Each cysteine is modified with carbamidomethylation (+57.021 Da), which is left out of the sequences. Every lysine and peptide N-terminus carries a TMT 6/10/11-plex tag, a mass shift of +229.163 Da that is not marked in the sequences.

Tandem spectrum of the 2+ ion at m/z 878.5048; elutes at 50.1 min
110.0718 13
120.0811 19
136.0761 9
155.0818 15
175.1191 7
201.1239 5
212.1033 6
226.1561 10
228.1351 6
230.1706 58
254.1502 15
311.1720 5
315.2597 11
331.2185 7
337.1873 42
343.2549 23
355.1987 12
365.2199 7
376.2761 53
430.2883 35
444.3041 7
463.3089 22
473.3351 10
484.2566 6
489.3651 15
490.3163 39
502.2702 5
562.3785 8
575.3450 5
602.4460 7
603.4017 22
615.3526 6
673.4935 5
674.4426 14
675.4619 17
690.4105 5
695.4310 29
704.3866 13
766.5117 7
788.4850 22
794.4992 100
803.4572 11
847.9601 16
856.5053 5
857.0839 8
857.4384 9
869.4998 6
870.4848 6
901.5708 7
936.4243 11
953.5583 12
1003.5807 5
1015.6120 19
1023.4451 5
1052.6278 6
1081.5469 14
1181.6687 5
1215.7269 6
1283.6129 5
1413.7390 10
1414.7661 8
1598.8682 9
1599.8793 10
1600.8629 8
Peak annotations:
mz,ion
136.0761,imm Y
230.1706,tag ion
315.2597,a1+
343.2549,b1+
376.2761,y1+
444.3041,b2+
463.3089,y2+
562.3785,y3+
575.3450,b3+
675.4619,y4+
704.3866,b4+
803.4572,b5+
869.4998,precursor-H2O++
953.5583,y6+
1052.6278,y7+
1081.5469,b7+
1181.6687,y8+
Rank 1: ITMEVYDLVSK
Match probability: 0.99
Calculated monoisotopic mass: 1754.9894 Da
Bond coverage: 9 of 10
Source protein: CD48 antigen (Cd48, P10252)
Position in protein: 120-130
Protein's organism: Rattus norvegicus
Observed mass: 1754.995 Da
Order not shown by the fragments: Y6-D7

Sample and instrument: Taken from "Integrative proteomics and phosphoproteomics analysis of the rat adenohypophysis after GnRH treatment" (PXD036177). The sample under study is from Rattus norvegicus. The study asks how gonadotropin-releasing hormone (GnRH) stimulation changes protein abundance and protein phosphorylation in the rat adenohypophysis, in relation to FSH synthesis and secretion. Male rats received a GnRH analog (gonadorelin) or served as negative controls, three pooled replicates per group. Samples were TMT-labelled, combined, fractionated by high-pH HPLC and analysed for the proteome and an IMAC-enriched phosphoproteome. The sample: material: adenohypophysis; multiplexed conditions: negative control and GnRH (gonadorelin) treated. Enzyme: trypsin. The peptide ions were fragmented by HCD; the mass spectrometer was Q Exactive HF.